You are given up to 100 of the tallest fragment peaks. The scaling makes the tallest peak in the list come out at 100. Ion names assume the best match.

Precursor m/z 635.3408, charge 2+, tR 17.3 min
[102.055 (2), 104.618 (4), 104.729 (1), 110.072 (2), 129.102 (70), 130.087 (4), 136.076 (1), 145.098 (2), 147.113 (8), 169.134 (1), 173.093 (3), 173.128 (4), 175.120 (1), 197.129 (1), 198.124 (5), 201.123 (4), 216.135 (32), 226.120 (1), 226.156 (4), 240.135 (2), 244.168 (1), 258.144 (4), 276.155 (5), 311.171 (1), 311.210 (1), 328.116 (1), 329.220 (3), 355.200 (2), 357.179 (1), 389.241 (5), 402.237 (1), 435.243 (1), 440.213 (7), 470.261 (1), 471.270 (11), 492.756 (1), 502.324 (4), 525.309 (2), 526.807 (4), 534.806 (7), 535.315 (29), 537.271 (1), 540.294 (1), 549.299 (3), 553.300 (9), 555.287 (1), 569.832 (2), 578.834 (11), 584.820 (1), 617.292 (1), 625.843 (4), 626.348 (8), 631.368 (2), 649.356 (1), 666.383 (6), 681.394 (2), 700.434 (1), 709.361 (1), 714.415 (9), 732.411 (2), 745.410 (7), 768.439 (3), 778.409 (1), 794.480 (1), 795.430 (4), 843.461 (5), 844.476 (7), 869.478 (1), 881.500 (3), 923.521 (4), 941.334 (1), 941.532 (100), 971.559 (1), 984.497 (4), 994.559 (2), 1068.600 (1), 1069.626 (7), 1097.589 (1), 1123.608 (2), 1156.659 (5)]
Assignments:
102.055 → imm E
110.072 → imm H
129.102 → y1-18
130.087 → y1-17
145.098 → a2
147.113 → y1
173.093 → b2
258.144 → y2-18
276.155 → y2
389.241 → y3
435.243 → y7^2+
492.756 → y8^2+
502.324 → y4
540.294 → y9-18^2+
549.299 → y9^2+
584.820 → y10^2+
631.368 → y5
714.415 → y6-18
732.411 → y6
869.478 → y7
984.497 → y8
1097.589 → y9
Matches:
#1 TAIDHTELLEK | 90%
Calculated mass: 1268.6612 Da | Precursor mass error: +4.6 ppm | Cleavages seen: 10 of 10 | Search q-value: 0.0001 | Protein: GH3 auxin-responsive promoter (MMP0458, Q6M015) | Species: Methanococcus maripaludis | Measured neutral mass: 1268.667 Da

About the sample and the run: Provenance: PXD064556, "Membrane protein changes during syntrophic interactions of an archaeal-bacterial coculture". The study's record names Nitratidesulfovibrio vulgaris str. Hildenborough and Methanococcus maripaludis S2. Sample details: treatment: monoculture; material: whole cells; medium: CCMA medium, anaerobic, 37 °C; time: stationary phase. Protein cleavage by trypsin. Precursors were fragmented using HCD; instrument: Orbitrap Exploris 480.